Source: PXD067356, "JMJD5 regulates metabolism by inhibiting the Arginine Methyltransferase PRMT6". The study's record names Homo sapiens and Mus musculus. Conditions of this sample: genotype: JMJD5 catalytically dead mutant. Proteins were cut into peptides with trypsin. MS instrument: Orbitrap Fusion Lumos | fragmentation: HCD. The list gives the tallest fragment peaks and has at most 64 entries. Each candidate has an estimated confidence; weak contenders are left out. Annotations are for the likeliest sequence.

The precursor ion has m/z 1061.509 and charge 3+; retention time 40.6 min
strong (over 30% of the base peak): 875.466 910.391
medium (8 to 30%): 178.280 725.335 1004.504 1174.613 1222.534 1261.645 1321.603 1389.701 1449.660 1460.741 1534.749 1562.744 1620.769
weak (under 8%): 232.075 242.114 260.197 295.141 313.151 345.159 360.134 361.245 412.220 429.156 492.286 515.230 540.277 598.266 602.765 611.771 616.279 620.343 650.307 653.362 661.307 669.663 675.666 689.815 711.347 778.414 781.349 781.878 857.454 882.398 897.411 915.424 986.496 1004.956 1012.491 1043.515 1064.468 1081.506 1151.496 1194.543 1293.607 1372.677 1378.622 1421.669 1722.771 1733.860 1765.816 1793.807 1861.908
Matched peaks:
- 260.197: y2 +LK
- 361.245: y3 +T
- 492.286: y4 +M
- 620.343: y5 +Q
- 778.414: y7 +GT
- 875.466: y8 +P
- 1004.504: y9 +E
- 1174.613: y11 +IG
- 1261.645: y12 +S
- 1389.701: y13 +Q
- 1460.741: y14 +A
- 1620.769: y15 +C(cam)
- 1733.860: y16 +L
- 1861.908: y18 +GA
- 650.307: b5
- 781.349: b6 +M
- 910.391: b7 +E
- 1064.468: b9 +PG
- 1151.496: b10 +S
- 1222.534: b11 +A
- 611.771: b11++
- 1321.603: b12 +V
- 661.307: b12++
- 1378.622: b13 +G
- 689.815: b13++
- 1449.660: b14 +A
- 725.335: b14++
- 1562.744: b15 +L
- 781.878: b15++
- 1722.771: b16 +C(cam)
- 1793.807: b17 +A
- 897.411: b17++
- 1004.956: b19++ +QS
- 857.454: y8-H2O
- 986.496: y9-H2O
- 1043.515: y10-H2O
- 1372.677: y13-NH3
- 602.765: b11-H2O++
- 1194.543: b23-NH3++
- 882.398: a7
- 1293.607: a12
- 1421.669: a14
- 1534.749: a15
- 1765.816: a17
- 232.075: int. C(cam)A
- 242.114: int. PGS
- 313.151: int. PGSA
- 345.159: int. ALC(cam)
- 360.134: int. C(cam)AQ
- 412.220: int. PGSAV
- 515.230: int. PGTQM
- 616.279: int. PGTQMT
Likeliest peptide: YMRAQMEPGSAVGALC(cam)AQSIGEPGTQMTLK (prob. 0.99)
Modifications: carbamidomethylation on C16
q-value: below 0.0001
Measured neutral mass: 3181.505 Da